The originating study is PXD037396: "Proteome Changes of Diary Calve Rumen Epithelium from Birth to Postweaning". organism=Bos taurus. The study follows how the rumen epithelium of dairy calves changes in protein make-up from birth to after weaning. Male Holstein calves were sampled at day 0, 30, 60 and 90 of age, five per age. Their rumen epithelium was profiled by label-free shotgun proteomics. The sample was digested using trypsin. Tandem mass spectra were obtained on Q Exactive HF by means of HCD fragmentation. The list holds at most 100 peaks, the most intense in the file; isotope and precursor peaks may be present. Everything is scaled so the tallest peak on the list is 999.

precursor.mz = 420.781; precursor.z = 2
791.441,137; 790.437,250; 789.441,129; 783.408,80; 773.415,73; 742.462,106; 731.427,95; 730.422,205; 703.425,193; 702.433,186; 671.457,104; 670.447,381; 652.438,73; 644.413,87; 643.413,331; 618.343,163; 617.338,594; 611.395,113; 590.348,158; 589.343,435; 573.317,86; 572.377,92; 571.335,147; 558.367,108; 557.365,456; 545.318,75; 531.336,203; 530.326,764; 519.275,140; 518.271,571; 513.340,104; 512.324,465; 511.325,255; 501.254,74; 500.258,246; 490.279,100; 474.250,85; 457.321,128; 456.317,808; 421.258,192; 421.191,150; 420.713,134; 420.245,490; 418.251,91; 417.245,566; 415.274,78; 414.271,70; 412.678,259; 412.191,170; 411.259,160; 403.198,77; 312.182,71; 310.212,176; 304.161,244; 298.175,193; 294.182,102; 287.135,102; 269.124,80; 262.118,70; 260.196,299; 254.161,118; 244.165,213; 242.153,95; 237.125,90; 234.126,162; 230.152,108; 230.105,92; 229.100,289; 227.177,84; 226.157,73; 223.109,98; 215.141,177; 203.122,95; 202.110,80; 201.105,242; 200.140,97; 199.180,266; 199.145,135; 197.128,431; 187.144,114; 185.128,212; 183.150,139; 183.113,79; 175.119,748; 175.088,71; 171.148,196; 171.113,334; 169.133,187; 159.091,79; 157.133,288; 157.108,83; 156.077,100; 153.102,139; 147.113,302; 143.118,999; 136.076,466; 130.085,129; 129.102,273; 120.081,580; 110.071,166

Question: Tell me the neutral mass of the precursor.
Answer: 839.547 Da. Working: subtract the proton mass 1.00728 from the m/z, then multiply by 2.

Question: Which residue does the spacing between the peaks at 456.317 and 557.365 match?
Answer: The gap is 101.048, which matches threonine (T), residue mass 101.048.

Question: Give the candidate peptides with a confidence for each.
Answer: GLITPVIK
Chance of being right: 0.99

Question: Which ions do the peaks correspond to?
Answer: 143.118 a2 | 456.317 y4 | 557.365 y5 | 670.447 y6 | 171.113 b2 | 147.113 y1 | 260.196 y2 | 129.102 y1-H2O | 298.175 int. TPV | 310.212 int. PVI | 411.259 int. ITPV | 153.102 b2-H2O | 130.085 y1-NH3 | 457.321 y4 M+1 | 558.367 y5 M+1 | 671.457 y6 M+1 | 652.438 y6-H2O

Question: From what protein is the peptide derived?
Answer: Pyruvate dehydrogenase protein X component (PDHX, P22439), residues 372 to 379.